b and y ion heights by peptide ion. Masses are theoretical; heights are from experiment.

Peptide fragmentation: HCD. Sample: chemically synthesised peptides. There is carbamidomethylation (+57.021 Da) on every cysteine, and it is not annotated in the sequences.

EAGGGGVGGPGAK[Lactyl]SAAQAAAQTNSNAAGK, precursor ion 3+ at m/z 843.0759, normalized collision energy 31
{147.113, 20.9%} "y1+" | {201.087, 19.0%} "b2+" | {204.134, 31.5%} "y2+" |
{258.108, 7.7%} "b3+" | {275.171, 17.2%} "y3+" | {346.208, 23.4%} "y4+" |
{372.151, 1.3%} "b5+" | {429.173, 20.1%} "b6+" | {460.251, 10.4%} "y5+" |
{481.239, 4.2%} "y10++" | {516.757, 4.4%} "y11++" | {528.241, 44.1%} "b7+" |
{534.259, 34.8%} "b13++" | {547.283, 24.1%} "y6+" | {552.276, 1.0%} "y12++" |
{577.775, 12.2%} "b14++" | {585.263, 14.1%} "b8+" | {642.284, 22.5%} "b9+" |
{661.326, 42.7%} "y7+" | {748.360, 34.3%} "b18++" | {762.374, 75.0%} "y8+" |
{819.398, 1.2%} "b20++" | {867.396, 27.5%} "b12+" | {883.427, 2.6%} "b21++" |
{890.433, 34.5%} "y9+" | {943.472, 11.5%} "y20++" | {961.470, 100.0%} "y10+" |
{1000.493, 1.4%} "y22++" | {1032.507, 61.7%} "y11+" | {1050.027, 5.0%} "y23++" |
{1067.512, 22.1%} "b13+" | {1103.544, 62.8%} "y12+" | {1154.544, 1.8%} "b14+" |
{1162.547, 11.4%} "b27++" | {1231.603, 19.6%} "y13+" | {1296.618, 11.0%} "b16+" |
{1302.640, 15.0%} "y14+" | {1373.677, 6.4%} "y15+" | {1460.709, 4.8%} "y16+"

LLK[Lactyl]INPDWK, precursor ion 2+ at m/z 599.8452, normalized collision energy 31
{147.113, 26.8%} "y1+" | {227.175, 80.7%} "b2+" | {330.161, 7.1%} "y5++" |
{333.192, 80.9%} "y2+" | {427.292, 64.5%} "b3+" | {448.219, 11.9%} "y3+" |
{486.761, 18.8%} "y7++" | {540.376, 4.3%} "b4+" | {543.303, 17.1%} "y8++" |
{545.272, 82.0%} "y4+" | {654.419, 2.7%} "b5+" | {659.315, 65.9%} "y5+" |
{751.471, 1.2%} "b6+" | {772.399, 75.7%} "y6+" | {972.515, 100.0%} "y7+" |
{1085.599, 14.5%} "y8+"

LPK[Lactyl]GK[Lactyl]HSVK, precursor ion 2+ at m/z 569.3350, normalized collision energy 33
{147.113, 7.7%} "y1+" | {211.144, 3.0%} "b2+" | {246.181, 3.0%} "y2+" |
{333.213, 5.6%} "y3+" | {403.232, 2.0%} "b6++" | {411.260, 6.1%} "b3+" |
{446.748, 4.8%} "b7++" | {464.267, 6.8%} "y7++" | {470.272, 4.2%} "y4+" |
{512.793, 100.0%} "y8++" | {668.398, 1.6%} "b5+" | {670.388, 1.7%} "y5+" |
{727.410, 16.9%} "y6+" | {805.457, 2.1%} "b6+" | {927.526, 19.0%} "y7+" |
{991.557, 1.9%} "b8+" | {1024.579, 10.2%} "y8+"

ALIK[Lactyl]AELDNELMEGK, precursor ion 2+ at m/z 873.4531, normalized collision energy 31
{147.113, 26.4%} "y1+" | {185.128, 100.0%} "b2+" | {204.134, 33.5%} "y2+" |
{298.213, 26.2%} "b3+" | {333.177, 42.7%} "y3+" | {464.217, 33.6%} "y4+" |
{498.329, 7.8%} "b4+" | {569.366, 7.4%} "b5+" | {577.301, 31.6%} "y5+" |
{589.274, 2.3%} "y10++" | {698.408, 7.0%} "b6+" | {706.344, 13.7%} "y6+" |
{724.851, 2.2%} "y12++" | {800.400, 1.8%} "b14++" | {820.387, 8.7%} "y7+" |
{935.414, 13.7%} "y8+" | {1048.498, 40.1%} "y9+" | {1169.605, 2.9%} "b10+" |
{1177.541, 26.0%} "y10+" | {1248.578, 34.7%} "y11+" | {1282.689, 2.8%} "b11+" |
{1448.694, 9.1%} "y12+"

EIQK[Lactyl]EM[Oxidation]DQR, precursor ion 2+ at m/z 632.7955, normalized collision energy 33
{175.119, 100.0%} "y1+" | {243.134, 7.8%} "b2+" | {303.178, 53.0%} "y2+" |
{371.193, 3.8%} "b3+" | {418.204, 11.7%} "y3+" | {481.710, 12.9%} "b7++" |
{511.732, 4.9%} "y7++" | {565.240, 24.3%} "y4+" | {694.282, 55.0%} "y5+" |
{894.399, 41.6%} "y6+" | {962.414, 8.6%} "b7+" | {1022.457, 23.4%} "y7+"

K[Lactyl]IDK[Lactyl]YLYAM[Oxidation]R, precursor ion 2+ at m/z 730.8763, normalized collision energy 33
{175.119, 40.9%} "y1+" | {314.207, 35.4%} "b2+" | {322.154, 6.1%} "y2+" |
{393.191, 23.5%} "y3+" | {429.234, 50.5%} "b3+" | {556.255, 51.3%} "y4+" |
{629.350, 15.5%} "b4+" | {669.339, 46.7%} "y5+" | {792.414, 7.1%} "b5+" |
{832.402, 47.8%} "y6+" | {1032.518, 25.8%} "y7+" | {1147.545, 100.0%} "y8+" |
{1260.629, 17.2%} "y9+"

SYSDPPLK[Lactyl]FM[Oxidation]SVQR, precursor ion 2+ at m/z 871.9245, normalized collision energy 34
{175.119, 21.8%} "y1+" | {251.103, 31.3%} "b2+" | {303.178, 19.6%} "y2+" |
{338.135, 2.9%} "b3+" | {402.246, 3.6%} "y3+" | {453.162, 5.2%} "b4+" |
{489.278, 10.7%} "y4+" | {550.214, 2.6%} "b5+" | {597.321, 21.4%} "y9++" |
{636.313, 11.1%} "y5+" | {645.847, 100.0%} "y10++" | {647.267, 2.2%} "b6+" |
{760.351, 4.5%} "b7+" | {783.382, 27.6%} "y6+" | {828.409, 1.6%} "y13++" |
{960.467, 4.0%} "b8+" | {983.498, 18.4%} "y7+" | {1096.582, 8.0%} "y8+" |
{1193.635, 31.1%} "y9+" | {1290.688, 30.9%} "y10+"

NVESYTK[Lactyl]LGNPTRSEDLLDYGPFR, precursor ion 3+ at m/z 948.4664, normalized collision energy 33
{175.119, 98.7%} "y1+" | {343.161, 28.2%} "b3+" | {476.262, 16.5%} "y4+" |
{639.325, 83.3%} "y5+" | {754.352, 60.3%} "y6+" | {867.436, 49.7%} "y7+" |
{980.520, 18.2%} "y8+" | {1095.547, 40.9%} "y9+" | {1311.622, 100.0%} "y11+"

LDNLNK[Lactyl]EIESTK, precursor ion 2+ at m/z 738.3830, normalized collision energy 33
{147.113, 100.0%} "y1+" | {229.118, 39.7%} "b2+" | {248.160, 16.0%} "y2+" |
{335.193, 36.4%} "y3+" | {343.161, 67.2%} "b3+" | {456.245, 20.0%} "b4+" |
{464.235, 43.8%} "y4+" | {577.319, 42.0%} "y5+" | {706.362, 37.2%} "y6+" |
{906.478, 56.6%} "y7+" | {1020.521, 79.2%} "y8+" | {1133.605, 27.6%} "y9+" |
{1247.648, 31.5%} "y10+" | {1362.675, 20.9%} "y11+"

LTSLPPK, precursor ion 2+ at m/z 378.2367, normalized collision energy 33
{147.113, 11.2%} "y1+" | {215.139, 0.3%} "b2+" | {227.655, 0.6%} "y4++" |
{244.166, 100.0%} "y2+" | {302.171, 15.4%} "b3+" | {341.218, 0.1%} "y3+" |
{454.302, 11.1%} "y4+" | {512.308, 2.0%} "b5+"

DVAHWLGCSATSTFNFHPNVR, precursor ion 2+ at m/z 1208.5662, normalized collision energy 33
{175.119, 32.0%} "y1+" | {423.199, 100.0%} "b4+" | {485.283, 96.4%} "y4+" |
{609.278, 36.5%} "b5+" | {622.342, 23.0%} "y5+" | {722.362, 24.6%} "b6+" |
{1694.770, 25.1%} "y15+" | {1807.854, 17.6%} "y16+"

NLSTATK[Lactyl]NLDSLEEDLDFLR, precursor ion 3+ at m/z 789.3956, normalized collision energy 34
{175.119, 100.0%} "y1+" | {228.134, 70.0%} "b2+" | {288.203, 16.9%} "y2+" |
{315.166, 23.9%} "b3+" | {332.195, 11.1%} "y5++" | {435.271, 22.8%} "y3+" |
{550.298, 12.5%} "y4+" | {588.299, 12.0%} "b6+" | {663.382, 22.2%} "y5+" |
{778.409, 14.4%} "y6+" | {789.886, 14.2%} "y13++" | {902.458, 18.3%} "b8+" |
{907.452, 40.1%} "y7+" | {1036.495, 60.6%} "y8+" | {1149.579, 30.2%} "y9+" |
{1236.611, 25.5%} "y10+" | {1351.638, 64.7%} "y11+"

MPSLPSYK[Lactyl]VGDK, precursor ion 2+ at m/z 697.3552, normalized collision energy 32
{147.113, 1.9%} "y1+" | {229.101, 14.3%} "b2+" | {262.140, 1.9%} "y2+" |
{316.133, 33.6%} "b3+" | {319.161, 5.6%} "y3+" | {418.230, 6.0%} "y4+" |
{429.217, 6.4%} "b4+" | {483.251, 17.2%} "y8++" | {488.744, 0.8%} "b8++" |
{613.301, 0.5%} "b6+" | {618.346, 4.4%} "y5+" | {631.835, 12.2%} "y11++" |
{781.409, 6.5%} "y6+" | {868.441, 7.6%} "y7+" | {965.494, 100.0%} "y8+" |
{976.481, 0.2%} "b8+" | {1078.578, 6.1%} "y9+" | {1165.610, 20.2%} "y10+" |
{1262.663, 8.0%} "y11+"